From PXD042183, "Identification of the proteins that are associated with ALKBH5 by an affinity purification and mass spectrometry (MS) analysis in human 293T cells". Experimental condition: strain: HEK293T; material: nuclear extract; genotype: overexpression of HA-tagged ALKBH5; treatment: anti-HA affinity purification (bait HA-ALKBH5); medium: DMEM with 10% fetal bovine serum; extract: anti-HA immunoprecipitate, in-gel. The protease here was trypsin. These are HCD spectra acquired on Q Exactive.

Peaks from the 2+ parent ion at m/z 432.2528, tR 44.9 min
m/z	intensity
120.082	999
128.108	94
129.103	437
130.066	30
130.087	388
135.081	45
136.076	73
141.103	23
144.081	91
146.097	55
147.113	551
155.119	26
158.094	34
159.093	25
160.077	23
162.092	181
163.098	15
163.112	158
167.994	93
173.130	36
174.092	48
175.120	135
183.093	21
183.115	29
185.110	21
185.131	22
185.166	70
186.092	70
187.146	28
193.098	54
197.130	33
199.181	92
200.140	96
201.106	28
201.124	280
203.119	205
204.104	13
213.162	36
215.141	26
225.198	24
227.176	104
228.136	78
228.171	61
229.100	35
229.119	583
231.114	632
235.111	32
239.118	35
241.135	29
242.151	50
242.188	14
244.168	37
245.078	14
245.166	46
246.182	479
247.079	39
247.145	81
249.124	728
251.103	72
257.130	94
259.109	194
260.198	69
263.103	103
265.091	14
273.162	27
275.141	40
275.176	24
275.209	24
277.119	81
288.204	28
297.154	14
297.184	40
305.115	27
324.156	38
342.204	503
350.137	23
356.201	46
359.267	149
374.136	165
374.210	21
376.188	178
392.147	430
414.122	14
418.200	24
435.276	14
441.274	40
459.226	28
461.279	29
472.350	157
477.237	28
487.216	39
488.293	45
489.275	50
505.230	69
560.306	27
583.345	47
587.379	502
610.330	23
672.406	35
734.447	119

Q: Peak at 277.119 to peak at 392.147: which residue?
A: Gap: 115.028 | Match: aspartate (D) | Residue mass: 115.027

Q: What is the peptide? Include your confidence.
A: [Acetyl]-SFDLLVK (prob. 0.90)

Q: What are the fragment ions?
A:
mz,ion
120.08,imm. F
129.10,y1-H2O
130.09,y1-NH3
147.11,y1
185.17,internal LV-CO
199.18,internal LL-CO
201.12,internal DL-CO
213.16,internal LV
227.18,internal LL
228.17,y2-H2O
229.12,internal DL
235.11,internal FD-CO
246.18,y2
249.12,a2
259.11,b2-H2O
263.10,internal FD
277.12,b2
342.20,internal DLL
359.27,y3
374.14,b3-H2O
376.19,internal FDL
392.15,b3
441.27,internal DLLV
472.35,y4
477.24,a4
487.22,b4-H2O
489.28,internal FDLL
505.23,b4
587.38,y5
734.45,y6

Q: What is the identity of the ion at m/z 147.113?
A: The peak at m/z 147.113 comes from y1, that is, the last residue (K), charge 1+.

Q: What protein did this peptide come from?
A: Calcyclin-binding protein (CACYBP, Q9HB71), residues 112 to 118.